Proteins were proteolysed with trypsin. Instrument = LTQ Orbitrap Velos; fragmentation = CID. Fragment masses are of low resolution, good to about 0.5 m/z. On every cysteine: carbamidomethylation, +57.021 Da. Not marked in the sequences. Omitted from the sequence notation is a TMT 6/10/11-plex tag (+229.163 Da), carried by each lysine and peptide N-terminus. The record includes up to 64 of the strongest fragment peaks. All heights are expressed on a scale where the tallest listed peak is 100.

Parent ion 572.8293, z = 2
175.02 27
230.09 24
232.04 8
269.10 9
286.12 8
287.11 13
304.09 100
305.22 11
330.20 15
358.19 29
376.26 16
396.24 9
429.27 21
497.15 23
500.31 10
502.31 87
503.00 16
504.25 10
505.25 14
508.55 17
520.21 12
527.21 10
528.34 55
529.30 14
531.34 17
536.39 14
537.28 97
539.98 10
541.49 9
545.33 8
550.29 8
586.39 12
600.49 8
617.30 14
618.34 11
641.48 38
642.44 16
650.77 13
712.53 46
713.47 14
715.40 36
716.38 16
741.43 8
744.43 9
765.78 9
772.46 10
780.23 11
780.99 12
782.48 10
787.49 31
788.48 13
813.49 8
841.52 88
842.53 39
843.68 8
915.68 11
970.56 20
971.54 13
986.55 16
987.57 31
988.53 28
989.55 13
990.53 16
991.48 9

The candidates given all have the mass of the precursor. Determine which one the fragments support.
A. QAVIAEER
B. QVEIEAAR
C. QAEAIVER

Pick A, QAVIAEER. Matched b and y ions per candidate: 13 for A, 5 for B and 8 for C.

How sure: 99%
Peak annotations: 175.02 y1; 304.09 y2; 504.25 y4; 617.30 y5; 716.38 y6; 787.49 y7; 358.19 b1; 429.27 b2; 528.34 b3; 641.48 b4; 712.53 b5; 841.52 b6; 970.56 b7; 286.12 y2-H2O; 287.11 y2-NH3; 600.49 y5-NH3; 330.20 a1; 500.31 a3; 813.49 a6; 529.30 b3+i; 642.44 b4+i; 713.47 b5+i; 788.48 y7+i; 842.53 b6+i; 971.54 b7+i